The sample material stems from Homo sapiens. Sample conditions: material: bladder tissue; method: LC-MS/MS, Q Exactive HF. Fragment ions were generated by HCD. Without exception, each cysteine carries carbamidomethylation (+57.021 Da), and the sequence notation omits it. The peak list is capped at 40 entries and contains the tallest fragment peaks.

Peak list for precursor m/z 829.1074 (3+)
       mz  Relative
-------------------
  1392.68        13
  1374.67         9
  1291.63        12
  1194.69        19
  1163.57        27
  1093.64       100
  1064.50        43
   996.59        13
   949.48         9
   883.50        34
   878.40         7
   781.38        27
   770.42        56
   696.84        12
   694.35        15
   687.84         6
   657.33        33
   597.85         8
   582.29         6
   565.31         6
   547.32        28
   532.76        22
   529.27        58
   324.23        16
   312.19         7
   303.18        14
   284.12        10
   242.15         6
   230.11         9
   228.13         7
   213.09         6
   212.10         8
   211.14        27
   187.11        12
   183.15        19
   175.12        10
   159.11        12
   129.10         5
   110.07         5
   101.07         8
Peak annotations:
175.12: y1+
303.18: y2+
529.27: y4+
657.33: y5+
770.42: y6+
883.50: y7+
996.59: y8+
1093.64: y9+
547.32: y9++
1194.69: y10+
597.85: y10++
187.11: b2+
565.31: b5+
694.35: b6+
781.38: b7+
949.48: b9+
1064.50: b10+
532.76: b10++
1163.57: b11+
582.29: b11++
1291.63: b12+
1392.68: b13+
696.84: b13++
1374.67: b13-H2O+
687.84: b13-H2O++
159.11: a2+
183.15: int. PL-CO
211.14: int. PL
212.10: int. QT-H2O
228.13: int. VQ
230.11: int. QT
242.15: int. IQ
284.12: int. PAD
312.19: int. TPL
324.23: int. PLI
101.07: immonium Q
110.07: immonium H
Top candidate: SVIQHESPADVQTPLIIQPEQR [0.99]
Modifications: none; Elemental formula: C108H177N31O36; Precursor error: +1.3 ppm; Bonds covered: 16 of 21; Source protein: Dual E2 ubiquitin-conjugating enzyme/E3 ubiquitin-protein ligase BIRC6 (BIRC6, Q9NR09); Precursor neutral mass: 2484.300 Da; Stretches of unproven order: S1-V2, I3-H5, P8-A9, P19-E20